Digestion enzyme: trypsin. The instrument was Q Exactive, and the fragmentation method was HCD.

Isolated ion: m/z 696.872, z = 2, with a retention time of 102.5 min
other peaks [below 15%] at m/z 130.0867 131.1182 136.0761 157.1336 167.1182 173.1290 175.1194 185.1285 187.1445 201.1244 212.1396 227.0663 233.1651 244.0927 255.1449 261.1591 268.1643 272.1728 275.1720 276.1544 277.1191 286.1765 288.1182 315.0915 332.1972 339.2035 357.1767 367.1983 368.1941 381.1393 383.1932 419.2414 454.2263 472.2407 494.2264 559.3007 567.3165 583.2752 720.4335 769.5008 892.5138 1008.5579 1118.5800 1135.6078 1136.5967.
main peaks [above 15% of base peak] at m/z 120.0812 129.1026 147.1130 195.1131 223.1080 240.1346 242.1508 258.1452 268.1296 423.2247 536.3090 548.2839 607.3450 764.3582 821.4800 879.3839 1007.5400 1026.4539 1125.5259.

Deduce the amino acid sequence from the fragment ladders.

Precursor: m/z 696.872; charge: 2+; neutral mass: 1391.729 Da.

y ladder from the C-terminus, baseline water + proton = 19.018:
y1 147.1130: +128.0952 = K
y2 276.1544: +129.0414 = E
y3 423.2247: +147.0703 = F
y4 536.3090: +113.0843 = L/I
y5 607.3450: +71.0360 = A
y6 720.4335: +113.0885 = L/I
y7 821.4800: +101.0465 = T
y8 892.5138: +71.0338 = A
y9 1007.5400: +115.0262 = D
y10 1135.6078: +128.0678 = Q
From the last y ion up to MH+: 257.13 = tentatively A + W, or E + K, or R + T, order unknown

Result: <257.13>QDATLALFEK, incomplete where a mass is shown. L stands for leucine or isoleucine, which have the same mass.

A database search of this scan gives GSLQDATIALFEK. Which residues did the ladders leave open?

The gap of 257.13 is GSL, calculated 257.138.
The peptide's calculated mass is 1391.730 Da.

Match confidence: very strong, 99%
Peaks accounted for:
  120.0812 F immonium
  129.1026 y1-H2O
  130.0867 y1-NH3
  147.1130 y1
  157.1336 internal IA-CO
  173.1290 internal SL-CO
  185.1285 internal IA
  201.1244 internal SL
  233.1651 internal LF-CO
  240.1346 b3-H2O
  242.1508 internal LQ
  244.0927 internal QD
  258.1452 b3
  261.1591 internal LF
  268.1643 internal ATI-H2O
  276.1544 y2
  277.1191 internal FE
  286.1765 internal ATI
  288.1182 internal DAT
  332.1972 internal ALF
  357.1767 internal LQD
  368.1941 b4-H2O
  423.2247 y3
  536.3090 y4
  559.3007 y10-H2O(2+)
  607.3450 y5
  720.4335 y6
  821.4800 y7
  892.5138 y8
  1007.5400 y9
  1118.5800 y10-NH3
  1135.6078 y10